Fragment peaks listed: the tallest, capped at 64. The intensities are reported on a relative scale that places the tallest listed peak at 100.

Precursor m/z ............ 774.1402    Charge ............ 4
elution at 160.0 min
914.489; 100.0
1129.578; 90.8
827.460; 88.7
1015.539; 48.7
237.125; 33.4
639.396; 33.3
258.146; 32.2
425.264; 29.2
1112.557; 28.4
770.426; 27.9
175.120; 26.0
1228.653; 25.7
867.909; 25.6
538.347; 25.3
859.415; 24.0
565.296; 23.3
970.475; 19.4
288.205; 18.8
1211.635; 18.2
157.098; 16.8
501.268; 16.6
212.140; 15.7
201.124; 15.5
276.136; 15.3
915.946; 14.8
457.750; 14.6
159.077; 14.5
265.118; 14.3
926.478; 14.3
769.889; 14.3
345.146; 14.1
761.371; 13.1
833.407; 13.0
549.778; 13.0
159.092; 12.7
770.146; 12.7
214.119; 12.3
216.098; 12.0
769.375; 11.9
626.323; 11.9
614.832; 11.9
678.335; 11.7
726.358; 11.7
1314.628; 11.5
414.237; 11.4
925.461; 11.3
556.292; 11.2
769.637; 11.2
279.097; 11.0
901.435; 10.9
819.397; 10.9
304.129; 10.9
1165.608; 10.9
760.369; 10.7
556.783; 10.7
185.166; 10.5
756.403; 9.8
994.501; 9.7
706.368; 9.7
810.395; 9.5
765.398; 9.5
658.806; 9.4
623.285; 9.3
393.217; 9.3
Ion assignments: b2 (157.098), GT internal (159.077), y1 (175.120), SL internal (201.124), VN internal (214.119), QS internal (216.098), TY-CO internal (237.125), b3 (258.146), TY internal (265.118), FQ internal (276.136), YD internal (279.097), y2 (288.205), y7++ (414.237), y3 (425.264), y8++ (457.750), y4 (538.347), y10-H2O++ (556.292), y10-NH3++ (556.783), y10++ (565.296), y11++ (614.832), y5 (639.396), y18+++ (706.368), b13-H2O++ (760.369), b13++ (769.375), p-H2O++++ (769.637), p-NH3++++ (769.889), p-NH3++++ M+1 (770.146), y7 (827.460), b14++ (833.407), b15-H2O++ (867.909), y8 (914.489), y9 (1015.539), y10-NH3 (1112.557), y10 (1129.578), y11-NH3 (1211.635), y11 (1228.653)
Proposed sequence: VGTYDTQLVEHFFQSLVNTSGMTLHIR
Confidence: 99%
Alternatives: none
PTMs: none; Molecular formula: C138H213N37O42S; Calculated monoisotopic mass: 3092.5390 Da; Explained intensity: 71%; Backbone bonds with an ion: 15 of 26; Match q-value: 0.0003; Neutral mass: 3092.532 Da; Order not shown by the fragments: V1-G2, Y4-V9, E10-F13, S15-L16, G21-M22

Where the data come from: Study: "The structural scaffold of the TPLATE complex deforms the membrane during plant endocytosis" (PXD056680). Derived from Arabidopsis thaliana. The protein sample was treated with trypsin for digestion.